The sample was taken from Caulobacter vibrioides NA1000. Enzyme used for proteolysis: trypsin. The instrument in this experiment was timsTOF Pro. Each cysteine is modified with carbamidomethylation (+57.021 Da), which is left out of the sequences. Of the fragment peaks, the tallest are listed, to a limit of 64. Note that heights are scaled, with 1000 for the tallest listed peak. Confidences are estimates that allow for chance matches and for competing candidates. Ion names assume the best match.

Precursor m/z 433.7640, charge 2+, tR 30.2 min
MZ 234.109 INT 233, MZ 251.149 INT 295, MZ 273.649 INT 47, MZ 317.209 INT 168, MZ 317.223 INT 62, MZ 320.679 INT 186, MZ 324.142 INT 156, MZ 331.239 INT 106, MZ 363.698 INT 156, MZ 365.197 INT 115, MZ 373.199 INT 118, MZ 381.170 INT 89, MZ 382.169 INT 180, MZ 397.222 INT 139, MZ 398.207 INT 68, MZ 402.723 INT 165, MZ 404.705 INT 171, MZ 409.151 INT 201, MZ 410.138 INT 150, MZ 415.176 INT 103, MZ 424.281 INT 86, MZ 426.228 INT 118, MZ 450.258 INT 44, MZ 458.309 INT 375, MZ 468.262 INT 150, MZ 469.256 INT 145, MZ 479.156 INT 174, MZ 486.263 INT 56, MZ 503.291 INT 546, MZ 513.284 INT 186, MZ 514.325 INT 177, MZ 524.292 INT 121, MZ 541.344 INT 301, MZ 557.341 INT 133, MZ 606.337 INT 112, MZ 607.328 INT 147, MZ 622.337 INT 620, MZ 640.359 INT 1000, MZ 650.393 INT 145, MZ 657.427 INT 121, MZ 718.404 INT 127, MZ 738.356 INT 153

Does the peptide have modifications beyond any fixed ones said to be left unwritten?
Negative.

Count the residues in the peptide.
A total of 7 residues.

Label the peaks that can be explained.
317.21 is y3+ +GLK | 503.29 is y4+ +W | 640.36 is y5+ +H | 320.68 is y5++ | 607.33 is b5+ | 486.26 is y4-NH3+

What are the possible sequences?
LIHWGLK (0.95)

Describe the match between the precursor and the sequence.
By calculation the m/z is 433.7660, which means an error of -4.6 ppm.

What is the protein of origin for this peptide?
Uncharacterized protein (CCNA_00906, A0A0H3C6S5), residues 85 to 91.

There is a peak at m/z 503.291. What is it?
At m/z 503.291 the ion is y4+, which denotes the last 4 residues (WGLK), charge 1+.